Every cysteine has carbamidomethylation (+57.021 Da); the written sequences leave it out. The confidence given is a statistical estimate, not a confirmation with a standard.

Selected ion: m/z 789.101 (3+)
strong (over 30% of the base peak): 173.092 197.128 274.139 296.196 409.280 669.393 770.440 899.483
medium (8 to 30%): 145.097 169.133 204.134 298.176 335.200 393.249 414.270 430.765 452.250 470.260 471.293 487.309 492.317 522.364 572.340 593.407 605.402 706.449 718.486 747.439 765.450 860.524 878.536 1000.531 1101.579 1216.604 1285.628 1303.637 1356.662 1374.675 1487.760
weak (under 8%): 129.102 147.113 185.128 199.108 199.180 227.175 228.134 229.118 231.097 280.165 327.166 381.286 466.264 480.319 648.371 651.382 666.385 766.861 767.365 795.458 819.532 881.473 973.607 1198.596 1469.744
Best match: TATPVPVVIIASDTTETPTGPLGK 99%
Modifications: none | Elemental formula: C105H177N25O36 | Calculated mass: 2364.2788 Da | Matched intensity: 90% | Bond coverage: 19 of 23 | From protein: proline--tRNA ligase (A0A0F7SWX8) | Protein positions: 59-82 | Observed mass: 2364.281 Da | Order taken from the database: T1-A2, P4-V5, P6-V7, P21-L22
Matched peaks:
y1-H2O: 129.102
a2: 145.097
y1: 147.113
internal PV-CO: 169.133
b2: 173.092
internal IA: 185.128
internal PV: 197.128
internal TP: 199.108
internal II-CO: 199.180
y2: 204.134
internal II: 227.175
internal TE: 231.097
b3: 274.139
internal TPV-H2O: 280.165
internal VPV: 296.196
internal TPV: 298.176
y7++: 335.200
internal PVPV: 393.249
internal PVVI: 409.280
y4: 414.270
b5-H2O: 452.250
internal PTGPL: 466.264
b5: 470.260
y5: 471.293
internal PVPVV: 492.317
internal PVVII: 522.364
y6: 572.340
internal PVPVVI: 605.402
b7-H2O: 648.371
y7-H2O: 651.382
b7: 666.385
y7: 669.393
b8-H2O: 747.439
b8: 765.450
y8: 770.440
b9-H2O: 860.524
b9: 878.536
y9-H2O: 881.473
y9: 899.483
b10-H2O: 973.607
y10: 1000.531
y11: 1101.579
y12-H2O: 1198.596
y12: 1216.604
y13-H2O: 1285.628
y13: 1303.637
y14-H2O: 1356.662
y14: 1374.675
y15-H2O: 1469.744
y15: 1487.760

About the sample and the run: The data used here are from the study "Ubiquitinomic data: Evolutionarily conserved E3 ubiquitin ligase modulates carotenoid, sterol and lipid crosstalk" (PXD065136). The sample comes from Phaffia rhodozyma. Sample conditions: strain: CBS 6938; genotype: wild type; material: cells; time: 12 h culture; extract: K-ε-GG ubiquitin remnant peptide enrichment. Enzyme used for proteolysis: trypsin. Instrument = Q Exactive HF-X; fragmentation = HCD.